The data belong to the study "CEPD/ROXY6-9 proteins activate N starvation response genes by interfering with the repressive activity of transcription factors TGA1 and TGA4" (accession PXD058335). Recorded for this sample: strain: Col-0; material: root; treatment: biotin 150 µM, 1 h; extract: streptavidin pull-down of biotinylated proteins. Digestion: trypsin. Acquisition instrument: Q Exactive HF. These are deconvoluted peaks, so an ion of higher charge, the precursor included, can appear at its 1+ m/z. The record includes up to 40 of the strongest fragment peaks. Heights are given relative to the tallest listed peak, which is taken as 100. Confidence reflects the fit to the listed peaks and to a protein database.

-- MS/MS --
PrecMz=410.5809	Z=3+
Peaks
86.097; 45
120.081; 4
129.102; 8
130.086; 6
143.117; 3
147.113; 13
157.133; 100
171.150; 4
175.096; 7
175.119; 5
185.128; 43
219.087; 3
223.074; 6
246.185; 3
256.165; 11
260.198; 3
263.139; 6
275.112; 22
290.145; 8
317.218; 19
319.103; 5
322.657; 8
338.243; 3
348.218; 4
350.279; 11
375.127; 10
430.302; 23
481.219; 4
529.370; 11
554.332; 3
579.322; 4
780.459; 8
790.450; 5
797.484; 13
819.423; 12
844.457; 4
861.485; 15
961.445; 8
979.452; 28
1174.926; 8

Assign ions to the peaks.
  157.133 a2
  86.097 imm. L/I
  185.128 b2
  430.302 y4
  317.218 y3
  861.485 y8
  797.484 y8-64
  147.113 y1
  256.165 b3
  529.370 y5
  129.102 y1-18
  130.086 y1-17
  790.450 y7
  844.457 y8-17
  260.198 y2
  554.332 b6

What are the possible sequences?
ALAIANM(ox)VLGLK
Confidence: 99%

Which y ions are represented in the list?
y1, y2, y3, y4, y5, y7 and y8.

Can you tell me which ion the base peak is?
m/z 157.133: a2, the first 2 residues (AL), charge 1+, minus CO.